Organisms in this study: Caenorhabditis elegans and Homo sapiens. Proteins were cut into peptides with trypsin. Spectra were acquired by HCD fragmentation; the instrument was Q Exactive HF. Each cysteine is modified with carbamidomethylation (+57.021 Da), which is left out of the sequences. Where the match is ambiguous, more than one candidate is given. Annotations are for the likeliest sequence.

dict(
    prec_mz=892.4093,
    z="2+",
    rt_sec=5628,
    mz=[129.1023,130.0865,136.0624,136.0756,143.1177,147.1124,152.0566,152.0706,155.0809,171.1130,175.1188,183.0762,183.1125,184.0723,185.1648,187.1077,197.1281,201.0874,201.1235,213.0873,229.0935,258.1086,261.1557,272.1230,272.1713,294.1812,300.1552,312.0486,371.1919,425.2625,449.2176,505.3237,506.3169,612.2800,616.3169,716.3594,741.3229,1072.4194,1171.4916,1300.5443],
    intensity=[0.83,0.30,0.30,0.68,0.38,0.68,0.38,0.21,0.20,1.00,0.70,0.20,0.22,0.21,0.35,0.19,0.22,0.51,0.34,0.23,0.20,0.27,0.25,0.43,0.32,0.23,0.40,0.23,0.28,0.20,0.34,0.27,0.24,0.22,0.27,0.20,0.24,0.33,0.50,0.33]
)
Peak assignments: y_1-H2O at 129.10 | y_1-NH3 at 130.09 | Y immonium at 136.08 | a_2 at 143.12 | y_1 at 147.11 | b_2 at 171.11 | int(AE-H2O) at 183.08 | int(AE) at 201.09 | y_2 at 261.16 | int(AEA) at 272.12 | b_3 at 300.16 | b_4 at 371.19 | y_4 at 449.22 | y_5 at 612.28 | y_6 at 741.32 | y_9 at 1072.42 | y_10 at 1171.49 | y_11 at 1300.54
Assignment: VAEALEVDTDEYGMNK
Match confidence: very high, 99%
Modifications: none | Monoisotopic mass: 1782.7982 Da | Error: +3.3 ppm | Intensity explained: 57% | Backbone bonds with an ion: 11 of 15 | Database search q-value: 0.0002 | From protein: Transcriptional repressor NF-X1 homolog (nfx-1, Q18034) | Protein's organism: Caenorhabditis elegans | Measured neutral mass: 1782.804 Da | Stretches of unproven order: V1-A2, D8-D10, G13-M14